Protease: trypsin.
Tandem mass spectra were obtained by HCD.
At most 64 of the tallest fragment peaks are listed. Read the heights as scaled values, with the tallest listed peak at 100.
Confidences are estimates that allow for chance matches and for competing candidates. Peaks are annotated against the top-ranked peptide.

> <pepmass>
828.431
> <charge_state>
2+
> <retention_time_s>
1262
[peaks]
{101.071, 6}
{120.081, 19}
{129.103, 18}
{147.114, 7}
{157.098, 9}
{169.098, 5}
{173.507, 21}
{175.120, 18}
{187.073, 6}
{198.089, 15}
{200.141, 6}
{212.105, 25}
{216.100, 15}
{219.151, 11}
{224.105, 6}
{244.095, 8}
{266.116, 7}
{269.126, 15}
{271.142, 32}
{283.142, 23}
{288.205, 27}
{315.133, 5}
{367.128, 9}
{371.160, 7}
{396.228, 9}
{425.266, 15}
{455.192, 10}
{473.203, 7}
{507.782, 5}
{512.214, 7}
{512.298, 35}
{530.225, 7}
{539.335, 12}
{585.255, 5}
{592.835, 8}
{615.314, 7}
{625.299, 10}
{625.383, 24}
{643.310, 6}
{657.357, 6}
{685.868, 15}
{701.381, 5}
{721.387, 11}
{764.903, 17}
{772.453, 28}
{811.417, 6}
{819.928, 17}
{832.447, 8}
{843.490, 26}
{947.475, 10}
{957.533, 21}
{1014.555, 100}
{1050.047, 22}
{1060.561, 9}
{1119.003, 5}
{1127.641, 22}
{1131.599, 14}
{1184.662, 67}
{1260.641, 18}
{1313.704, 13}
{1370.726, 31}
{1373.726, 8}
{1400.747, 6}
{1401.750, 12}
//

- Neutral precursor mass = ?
  1654.847 Da, which is the difference m/z − 1.00728 multiplied by 2.

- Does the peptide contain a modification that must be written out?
  Modifications to report: none.

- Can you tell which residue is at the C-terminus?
  Lysine (K)

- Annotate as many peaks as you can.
  y1 +K (147.114); y7 (832.447); y8 +D (947.475); y9 +L (1060.561); y10 +A (1131.599); y11 +E (1260.641); y12 +I (1373.726); b2 +NP (212.105); b3 +A (283.142); b4 +I (396.228); y1-H2O (129.103); b3-NH3 (266.116); parent-NH3²⁺ (819.928); imm Q (101.071)

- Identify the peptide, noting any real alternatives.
  NPAIEALDSDQELIK
How sure: confident

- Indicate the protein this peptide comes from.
  IML2-like protein YKR018C (YKR018C, P36114), residues 604 to 618.

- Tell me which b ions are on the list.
  b2, b3 and b4.

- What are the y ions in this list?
  y1, y7, y8, y9, y10, y11 and y12.

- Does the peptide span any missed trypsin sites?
  Missed sites: 0.